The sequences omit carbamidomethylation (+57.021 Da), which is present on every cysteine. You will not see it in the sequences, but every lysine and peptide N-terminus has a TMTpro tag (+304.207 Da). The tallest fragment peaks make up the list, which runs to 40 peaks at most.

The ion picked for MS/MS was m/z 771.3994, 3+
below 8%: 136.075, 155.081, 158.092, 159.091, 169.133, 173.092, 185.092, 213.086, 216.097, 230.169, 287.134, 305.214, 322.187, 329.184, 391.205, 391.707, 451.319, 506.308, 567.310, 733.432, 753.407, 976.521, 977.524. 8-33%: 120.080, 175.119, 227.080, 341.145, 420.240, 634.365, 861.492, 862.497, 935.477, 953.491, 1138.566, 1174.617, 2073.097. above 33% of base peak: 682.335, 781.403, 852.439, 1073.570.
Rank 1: DFDVATNATPDQVQALFR, secure
Modified residues: only the fixed ones
Formula: C96[13C]7H159N25[15N]2O33
Theoretical neutral mass: 2311.1769 Da
Bonds covered: 15 of 17
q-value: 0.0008
Neutral mass: 2311.176 Da
Order taken from the database: N7-A8, A15-L16
Fragment matches:
y1	175.12
y2	322.19
y4	506.31
y5	634.37
y6	733.43
y7	861.49
y8	976.52
y9	1073.57
y10	1174.62
b1	420.24
b2	567.31
b3	682.34
b4	781.40
b5	852.44
b6	953.49
b8	1138.57
y1-NH3	158.09
b6-H2O	935.48
a4	753.41
internal-AT-H2O	155.08
internal-AT	173.09
internal-PD-CO	185.09
internal-PD	213.09
internal-TN	216.10
internal-ATN	287.13
internal-PDQ	341.15
imm. F	120.08
intact tag	305.21
y8 M+1	977.52

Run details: enzyme=trypsin. Measured on Orbitrap Exploris 480. Fragment peaks have been charge-reduced to 1+ wherever their charge could be determined.